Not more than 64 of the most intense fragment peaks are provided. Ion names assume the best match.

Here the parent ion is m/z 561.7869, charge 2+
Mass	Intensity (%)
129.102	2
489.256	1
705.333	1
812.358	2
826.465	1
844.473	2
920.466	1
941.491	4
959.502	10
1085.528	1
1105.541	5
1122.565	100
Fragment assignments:
826.465,b7
941.491,b8 +D
1122.565,p
Suggested sequence: RSNAQIRDY
ID confidence: 90%
Close rivals: n/a
Mods: none | Calculated monoisotopic mass: 1121.5578 Da | Precursor error: +1.3 ppm | Matched intensity: 81% | Backbone bonds with an ion: 2 of 8 | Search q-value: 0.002 | Taxon: Homo sapiens | Measured neutral mass: 1121.559 Da | Stretches of unproven order: R1-R7

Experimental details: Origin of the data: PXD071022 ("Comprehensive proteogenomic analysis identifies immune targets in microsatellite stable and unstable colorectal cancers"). Taxonomy: Homo sapiens. Recorded for this sample: material: primary tumor tissue (colon); clinical group: colorectal adenocarcinoma; extract: HLA class I peptides (W6/32 immunoprecipitation). Undigested sample; no protease applied. Run on Orbitrap Ascend.